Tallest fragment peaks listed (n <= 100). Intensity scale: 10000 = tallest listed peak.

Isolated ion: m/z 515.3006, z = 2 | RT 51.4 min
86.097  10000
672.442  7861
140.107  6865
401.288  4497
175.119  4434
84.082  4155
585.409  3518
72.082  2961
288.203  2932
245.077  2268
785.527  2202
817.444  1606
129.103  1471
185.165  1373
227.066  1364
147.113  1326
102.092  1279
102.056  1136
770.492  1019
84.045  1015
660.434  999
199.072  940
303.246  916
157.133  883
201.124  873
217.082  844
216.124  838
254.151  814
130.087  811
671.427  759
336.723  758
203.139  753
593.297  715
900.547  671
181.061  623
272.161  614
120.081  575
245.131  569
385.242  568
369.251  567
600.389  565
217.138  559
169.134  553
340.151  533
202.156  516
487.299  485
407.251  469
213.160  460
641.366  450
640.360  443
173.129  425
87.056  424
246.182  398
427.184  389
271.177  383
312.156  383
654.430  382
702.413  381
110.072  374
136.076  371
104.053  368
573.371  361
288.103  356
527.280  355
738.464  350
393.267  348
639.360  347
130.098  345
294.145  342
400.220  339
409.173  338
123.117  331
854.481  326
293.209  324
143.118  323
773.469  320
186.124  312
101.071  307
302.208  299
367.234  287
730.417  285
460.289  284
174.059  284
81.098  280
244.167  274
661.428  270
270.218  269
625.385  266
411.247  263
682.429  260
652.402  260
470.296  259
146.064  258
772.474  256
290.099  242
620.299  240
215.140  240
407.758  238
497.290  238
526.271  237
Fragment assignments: 86.097 is immonium L/I, 672.442 is y5, 401.288 is y3, 175.119 is y1, 585.409 is y4, 288.203 is y2, 245.077 is b2, 785.527 is y6, 227.066 is b2-H2O, 102.056 is a1, 84.045 is immonium E-H2O, 201.124 is internal LS, 217.082 is a2, 254.151 is internal SK(prop)-H2O, 336.723 is y5²⁺, 900.547 is y7, 272.161 is internal SK(prop), 385.242 is internal LSK(prop), 340.151 is b3-H2O, 173.129 is internal LS-CO, 427.184 is b4-H2O, 271.177 is y2-NH3, 654.430 is y5-H2O, 393.267 is y6²⁺, 293.209 is y4²⁺, 367.234 is internal LSK(prop)-H2O, 244.167 is internal SK(prop)-CO
Shortlist: {"EDLSK(prop)IIR": 0.90}
Modified residues: propionylation on K5 | Elemental formula: C45H80N12O15 | Calculated mass: 1028.5866 Da | Bond coverage: 7 of 7 | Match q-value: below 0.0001 | Source protein: Protein FAM98B (FAM98B, Q52LJ0) | Position in protein: 276-283 | Organism: Homo sapiens

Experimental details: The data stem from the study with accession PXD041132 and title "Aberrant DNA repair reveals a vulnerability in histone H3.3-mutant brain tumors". In terms of species, the sample is from Homo sapiens. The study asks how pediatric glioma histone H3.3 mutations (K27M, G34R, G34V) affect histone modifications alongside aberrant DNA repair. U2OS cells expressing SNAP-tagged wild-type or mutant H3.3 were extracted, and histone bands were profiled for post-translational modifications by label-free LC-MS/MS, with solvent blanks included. Recorded for this sample: strain: U2OS; material: cells (histone gel bands from total extract). The digesting enzyme was trypsin. Fragmentation by HCD; spectra measured on Q Exactive HF.